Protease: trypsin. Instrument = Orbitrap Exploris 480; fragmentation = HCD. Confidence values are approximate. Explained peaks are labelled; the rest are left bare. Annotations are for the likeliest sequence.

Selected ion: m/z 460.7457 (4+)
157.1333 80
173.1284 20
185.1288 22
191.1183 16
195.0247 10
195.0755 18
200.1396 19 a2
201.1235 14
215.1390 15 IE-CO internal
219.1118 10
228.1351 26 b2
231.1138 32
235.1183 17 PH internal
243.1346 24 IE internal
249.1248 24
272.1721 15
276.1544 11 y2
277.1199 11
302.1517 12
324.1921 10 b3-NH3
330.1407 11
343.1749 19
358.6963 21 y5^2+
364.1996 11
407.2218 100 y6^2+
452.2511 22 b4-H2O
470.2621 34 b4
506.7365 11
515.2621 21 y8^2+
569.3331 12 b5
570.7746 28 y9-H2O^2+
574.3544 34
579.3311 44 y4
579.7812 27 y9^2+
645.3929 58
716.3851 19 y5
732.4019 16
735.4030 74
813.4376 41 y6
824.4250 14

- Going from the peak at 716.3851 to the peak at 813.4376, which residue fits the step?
  The gap is 97.0525, which matches proline (P), residue mass 97.0528.

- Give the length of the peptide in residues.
  15 residues in total.

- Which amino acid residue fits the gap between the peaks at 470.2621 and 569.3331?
  The residue mass of valine (V) is 99.0684, which matches the gap of 99.0710.

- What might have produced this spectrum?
  QVIEVLETDPHFREK
ID confidence: very strong, 99%
Runners-up: none found

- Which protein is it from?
  Nucleobindin-2 (Nucb2, P81117), residues 60 to 74.

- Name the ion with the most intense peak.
  m/z: 407.2218 | Ion: y6^2+ | Description: the last 6 residues (PHFREK), charge 2+

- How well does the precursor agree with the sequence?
  theoretical_mz=460.7454; error=+0.6 ppm.

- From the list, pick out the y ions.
  y2, y4, y5, y6, y8 and y9.